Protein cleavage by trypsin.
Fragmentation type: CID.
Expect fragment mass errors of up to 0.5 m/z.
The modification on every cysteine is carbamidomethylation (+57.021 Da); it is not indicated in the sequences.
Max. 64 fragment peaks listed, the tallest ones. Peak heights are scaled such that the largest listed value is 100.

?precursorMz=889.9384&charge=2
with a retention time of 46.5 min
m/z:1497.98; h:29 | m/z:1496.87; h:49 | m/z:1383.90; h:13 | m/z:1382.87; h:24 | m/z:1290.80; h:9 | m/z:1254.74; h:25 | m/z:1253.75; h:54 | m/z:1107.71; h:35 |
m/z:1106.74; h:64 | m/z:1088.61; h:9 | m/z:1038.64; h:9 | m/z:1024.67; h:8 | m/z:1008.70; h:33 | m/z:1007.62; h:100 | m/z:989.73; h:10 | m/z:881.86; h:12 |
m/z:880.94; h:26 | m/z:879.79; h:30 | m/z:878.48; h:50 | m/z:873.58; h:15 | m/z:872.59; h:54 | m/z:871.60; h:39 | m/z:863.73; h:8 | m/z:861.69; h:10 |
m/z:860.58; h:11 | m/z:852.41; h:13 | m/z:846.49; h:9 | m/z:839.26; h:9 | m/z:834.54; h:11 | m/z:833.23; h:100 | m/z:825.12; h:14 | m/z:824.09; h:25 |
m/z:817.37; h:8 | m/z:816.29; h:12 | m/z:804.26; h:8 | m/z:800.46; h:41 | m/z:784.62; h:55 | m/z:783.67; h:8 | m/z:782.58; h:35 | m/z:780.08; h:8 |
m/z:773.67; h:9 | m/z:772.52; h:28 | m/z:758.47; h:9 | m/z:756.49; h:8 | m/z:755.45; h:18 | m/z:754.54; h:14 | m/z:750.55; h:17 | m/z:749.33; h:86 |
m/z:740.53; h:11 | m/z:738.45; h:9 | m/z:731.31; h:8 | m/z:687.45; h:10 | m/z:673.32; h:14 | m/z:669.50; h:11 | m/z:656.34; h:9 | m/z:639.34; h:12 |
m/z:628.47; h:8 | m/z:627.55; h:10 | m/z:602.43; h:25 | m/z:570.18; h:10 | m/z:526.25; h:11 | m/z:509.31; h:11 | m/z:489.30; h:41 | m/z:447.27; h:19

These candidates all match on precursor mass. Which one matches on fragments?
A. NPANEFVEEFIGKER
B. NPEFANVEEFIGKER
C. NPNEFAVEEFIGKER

Option A, NPANEFVEEFIGKER. Ion matches (b and y): 17 for A, 12 for B and 12 for C.

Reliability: almost certain, 99%
Marked peaks: 489.30 [y_4]; 509.31 [b_5-NH3]; 526.25 [b_5]; 602.43 [y_5]; 627.55 [y_10²⁺]; 656.34 [b_6-NH3]; 673.32 [b_6]; 749.33 [y_6 or y_12²⁺]; 754.54 [b_7-H2O]; 755.45 [b_7-NH3]; 756.49 [b_7-NH3+i]; 772.52 [b_7]; 773.67 [b_7+i]; 784.62 [y_13²⁺]; 833.23 [y_14²⁺]; 860.58 [y_7-H2O]; 878.48 [y_7]; 1007.62 [y_8]; 1008.70 [y_8+i]; 1088.61 [y_9-H2O]; 1106.74 [y_9]; 1107.71 [y_9+i]; 1253.75 [y_10]; 1254.74 [y_10+i]; 1290.80 [b_11]; 1382.87 [y_11]; 1383.90 [y_11+i]; 1496.87 [y_12]; 1497.98 [y_12+i]